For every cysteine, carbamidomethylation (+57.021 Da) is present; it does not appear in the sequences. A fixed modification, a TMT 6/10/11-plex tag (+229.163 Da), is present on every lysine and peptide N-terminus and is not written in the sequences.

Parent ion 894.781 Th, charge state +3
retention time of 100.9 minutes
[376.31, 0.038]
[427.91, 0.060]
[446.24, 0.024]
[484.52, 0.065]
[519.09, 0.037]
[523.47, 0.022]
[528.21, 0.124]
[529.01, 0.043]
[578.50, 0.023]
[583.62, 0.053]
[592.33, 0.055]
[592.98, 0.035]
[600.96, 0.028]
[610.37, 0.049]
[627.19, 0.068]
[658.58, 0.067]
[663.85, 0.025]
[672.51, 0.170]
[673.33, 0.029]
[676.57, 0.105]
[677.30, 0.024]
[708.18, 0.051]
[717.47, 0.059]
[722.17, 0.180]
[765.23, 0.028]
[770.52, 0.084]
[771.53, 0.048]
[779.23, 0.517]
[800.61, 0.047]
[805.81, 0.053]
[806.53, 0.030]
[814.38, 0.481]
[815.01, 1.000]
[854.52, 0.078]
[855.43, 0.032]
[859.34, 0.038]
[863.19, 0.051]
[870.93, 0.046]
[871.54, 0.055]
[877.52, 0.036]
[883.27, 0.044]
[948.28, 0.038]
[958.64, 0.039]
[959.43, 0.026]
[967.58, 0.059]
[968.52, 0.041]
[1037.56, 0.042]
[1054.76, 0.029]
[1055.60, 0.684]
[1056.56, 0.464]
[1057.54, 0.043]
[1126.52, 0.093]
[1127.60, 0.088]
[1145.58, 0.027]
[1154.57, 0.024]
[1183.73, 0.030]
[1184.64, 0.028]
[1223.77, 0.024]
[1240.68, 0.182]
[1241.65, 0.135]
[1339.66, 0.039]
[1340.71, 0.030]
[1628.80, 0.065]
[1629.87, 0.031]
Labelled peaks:
376.31,y1
446.24,b2
484.52,b7²⁺
523.47,y2
528.21,b8²⁺ or y7²⁺
610.37,y3
672.51,b10²⁺
717.47,b5
722.17,b11²⁺
770.52,y4
771.53,y4 iso1
779.23,b12²⁺
814.38,b13²⁺
815.01,y12²⁺
863.19,b14²⁺
871.54,y5
958.64,y6
967.58,b7
968.52,b7 iso1
1054.76,b8
1055.60,y7
1056.56,y7 iso1
1126.52,y8
1240.68,y9
1241.65,y9 iso1
1339.66,y10
1340.71,y10 iso1
1628.80,y12
1629.87,y12 iso1
Top candidate: SELSAHLSECVNAPSTCSFK, probability 0.99
Elemental formula: C108[13C]8H186N28[15N]2O38S2 | Cleavages seen: 14 of 19 | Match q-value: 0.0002 | Measured neutral mass: 2681.321 Da | Stretches of unproven order: S1-E2, L3-A5, H6-L7, E9-C10

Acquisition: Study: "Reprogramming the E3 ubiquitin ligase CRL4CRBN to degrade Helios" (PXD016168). Species sampled: Homo sapiens. The peptides come from proteins digested with trypsin. Fragmentation by CID; spectra measured on Orbitrap Fusion Lumos. Fragment tolerance: 0.5 m/z.